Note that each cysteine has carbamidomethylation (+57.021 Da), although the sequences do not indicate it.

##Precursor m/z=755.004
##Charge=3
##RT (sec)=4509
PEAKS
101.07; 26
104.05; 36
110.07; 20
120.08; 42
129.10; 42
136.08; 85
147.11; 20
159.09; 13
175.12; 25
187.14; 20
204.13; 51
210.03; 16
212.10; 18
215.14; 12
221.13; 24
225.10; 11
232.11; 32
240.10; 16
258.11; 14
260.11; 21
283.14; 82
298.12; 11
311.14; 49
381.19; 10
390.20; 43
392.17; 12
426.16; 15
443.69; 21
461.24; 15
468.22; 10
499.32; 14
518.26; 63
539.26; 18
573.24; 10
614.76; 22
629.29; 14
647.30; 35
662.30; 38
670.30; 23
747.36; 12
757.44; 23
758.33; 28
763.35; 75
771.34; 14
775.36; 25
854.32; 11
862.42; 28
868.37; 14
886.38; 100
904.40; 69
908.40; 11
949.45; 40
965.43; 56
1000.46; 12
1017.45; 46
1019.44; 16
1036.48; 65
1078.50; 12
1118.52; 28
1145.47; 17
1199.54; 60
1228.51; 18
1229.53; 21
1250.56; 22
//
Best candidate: GVSHSAMTDMQTIEQEGAGQ(deam)GK
Chance of being right: 0.98
Chemical formula: C90H147N27O37S2; Calculated monoisotopic mass: 2261.9893 Da; Matched intensity: 50%; Observed mass: 2261.990 Da
Annotated peaks: 101.07 Q immonium; 104.05 M immonium; 110.07 H immonium; 129.10 a2; 147.11 y1; 187.14 internal TI-CO; 204.13 y2; 215.14 internal TI; 225.10 internal SH; 232.11 internal MQ-CO; 240.10 internal EQ-H2O; 258.11 internal EQ; 260.11 internal MQ; 381.19 b4; 390.20 y4; 443.69 b9 2+; 461.24 y5; 468.22 b5; 518.26 y6; 539.26 b6; 573.24 b11 2+; 614.76 b12-H2O 2+; 629.29 y7-H2O; 647.30 y7; 670.30 b7; 758.33 y8-NH3; 771.34 b8; 775.36 y8; 868.37 b9-H2O; 886.38 b9; 904.40 y9; 1000.46 y10-NH3; 1118.52 y11; 1145.47 b11; 1228.51 b12-H2O

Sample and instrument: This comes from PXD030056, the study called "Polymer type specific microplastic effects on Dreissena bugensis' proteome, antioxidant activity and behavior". Sampled organism(s): Dreissena rostriformis bugensis. Protein digestion was performed with trypsin. Analysis was carried out on Q Exactive HF-X.